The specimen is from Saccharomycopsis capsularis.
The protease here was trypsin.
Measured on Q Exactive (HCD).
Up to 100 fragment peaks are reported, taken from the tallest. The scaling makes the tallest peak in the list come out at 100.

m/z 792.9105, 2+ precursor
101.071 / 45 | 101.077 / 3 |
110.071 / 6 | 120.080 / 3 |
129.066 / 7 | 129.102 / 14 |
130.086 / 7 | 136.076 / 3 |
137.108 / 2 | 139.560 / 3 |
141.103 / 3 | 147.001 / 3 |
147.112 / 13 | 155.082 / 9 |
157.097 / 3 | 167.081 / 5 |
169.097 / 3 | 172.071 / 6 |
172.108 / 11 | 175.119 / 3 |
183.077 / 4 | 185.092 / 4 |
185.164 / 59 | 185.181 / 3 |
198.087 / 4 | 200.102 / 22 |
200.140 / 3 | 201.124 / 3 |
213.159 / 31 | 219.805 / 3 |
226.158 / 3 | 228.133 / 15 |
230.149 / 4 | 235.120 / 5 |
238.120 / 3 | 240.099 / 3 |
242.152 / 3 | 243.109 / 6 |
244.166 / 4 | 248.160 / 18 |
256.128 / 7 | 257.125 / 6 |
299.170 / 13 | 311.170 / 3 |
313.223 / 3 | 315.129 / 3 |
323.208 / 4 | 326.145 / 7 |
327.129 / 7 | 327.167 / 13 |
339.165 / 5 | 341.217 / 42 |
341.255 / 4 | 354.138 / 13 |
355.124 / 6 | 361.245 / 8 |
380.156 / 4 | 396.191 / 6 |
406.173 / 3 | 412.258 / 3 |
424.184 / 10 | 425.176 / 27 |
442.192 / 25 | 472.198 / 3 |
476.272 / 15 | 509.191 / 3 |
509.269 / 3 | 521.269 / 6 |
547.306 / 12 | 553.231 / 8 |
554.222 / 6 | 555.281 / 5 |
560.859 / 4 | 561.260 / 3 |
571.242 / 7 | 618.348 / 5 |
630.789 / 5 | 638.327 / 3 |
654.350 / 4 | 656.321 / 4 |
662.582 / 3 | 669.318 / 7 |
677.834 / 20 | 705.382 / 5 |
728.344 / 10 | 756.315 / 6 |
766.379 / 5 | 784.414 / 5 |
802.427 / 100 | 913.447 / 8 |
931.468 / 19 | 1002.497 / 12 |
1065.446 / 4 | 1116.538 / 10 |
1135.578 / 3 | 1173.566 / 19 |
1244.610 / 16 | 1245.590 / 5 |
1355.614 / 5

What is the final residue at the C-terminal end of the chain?
Residue: lysine (K).

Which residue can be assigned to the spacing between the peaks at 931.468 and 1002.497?
The step is 71.029; alanine (A) has residue mass 71.037 and matches it.

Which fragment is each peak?
m/z 802.427: y8
m/z 185.164: a2
m/z 101.071: imm. Q
m/z 341.217: b3
m/z 213.159: b2
m/z 200.102: internal QA
m/z 677.834: y14-18(2+)
m/z 1173.566: y12
m/z 931.468: y9
m/z 1244.610: y13
m/z 228.133: internal VQ
m/z 129.102: y1-18
m/z 147.112: y1
m/z 299.170: internal VQA
m/z 1002.497: y10
m/z 172.108: internal QA-28
m/z 1116.538: y11
m/z 913.447: y9-18
m/z 129.066: internal AG
m/z 130.086: y1-17
m/z 172.071: internal GN
m/z 243.109: internal AGN
m/z 257.125: internal QAG
m/z 705.382: y7
m/z 167.081: internal PS-18
m/z 784.414: precursor-17(2+)
m/z 766.379: b8-17
m/z 618.348: y6
m/z 654.350: b7
m/z 323.208: b3-18
m/z 185.092: internal PS
m/z 315.129: internal NAE
m/z 157.097: internal PS-28
m/z 412.258: b4
m/z 313.223: a3
m/z 200.140: internal VQ-28

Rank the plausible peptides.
{"LVQAGNAEPSVADVSK": "high"}

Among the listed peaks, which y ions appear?
y1, y6, y7, y8, y9, y10, y11, y12 and y13.

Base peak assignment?
m/z 802.427 is assigned as y8, that is, the last 8 residues (PSVADVSK), charge 1+.